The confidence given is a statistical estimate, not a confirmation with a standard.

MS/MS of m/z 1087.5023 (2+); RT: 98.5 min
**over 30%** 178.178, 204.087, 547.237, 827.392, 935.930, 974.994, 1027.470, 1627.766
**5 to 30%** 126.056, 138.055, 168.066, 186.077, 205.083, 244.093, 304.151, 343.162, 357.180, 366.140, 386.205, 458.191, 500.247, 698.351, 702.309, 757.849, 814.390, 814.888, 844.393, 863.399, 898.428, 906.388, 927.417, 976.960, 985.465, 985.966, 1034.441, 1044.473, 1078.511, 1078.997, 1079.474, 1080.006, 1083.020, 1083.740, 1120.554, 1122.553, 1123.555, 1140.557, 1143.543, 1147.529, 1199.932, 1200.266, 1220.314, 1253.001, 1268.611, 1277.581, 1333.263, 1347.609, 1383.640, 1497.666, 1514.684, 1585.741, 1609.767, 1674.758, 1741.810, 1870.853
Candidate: SLGQNPTEAELQDMINEVDA (confidence 0.99)
Mods: none
Elemental formula: C89H144N24O37S
Calculated monoisotopic mass: 2172.9845 Da
Explained intensity: 49%
Backbone bonds with an ion: 14 of 19
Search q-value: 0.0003
Precursor neutral mass: 2172.990 Da
Peptide ends: one end was not made by the enzyme
Residues whose order the peaks leave open: S1-Q4, P6-T7, D19-A20
Marked peaks:
m/z 205.08: y2+
m/z 244.09: internal QD
m/z 304.15: y3+
m/z 343.16: internal NEV
m/z 357.18: internal LQD
m/z 386.21: b4+
m/z 458.19: internal NEVD
m/z 500.25: b5+
m/z 547.24: y5+
m/z 698.35: b7+
m/z 827.39: b8+
m/z 898.43: b9+
m/z 906.39: y8+
m/z 1027.47: b10+
m/z 1034.44: y9+
m/z 1079.00: precursor-NH3++
m/z 1122.55: b11-H2O+
m/z 1123.56: b11-H2O+ iso1
m/z 1140.56: b11+
m/z 1147.53: y10+
m/z 1268.61: b12+
m/z 1347.61: y12+
m/z 1383.64: b13+
m/z 1497.67: b14-NH3+
m/z 1514.68: b14+
m/z 1609.77: b15-H2O+
m/z 1627.77: b15+
m/z 1674.76: y15+
m/z 1741.81: b16+
m/z 1870.85: b17+

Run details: Sample details: organism: Mus musculus; material: brain; treatment: sialidase. Digestion: trypsin. MS/MS on Orbitrap Fusion Lumos, fragmentation by HCD.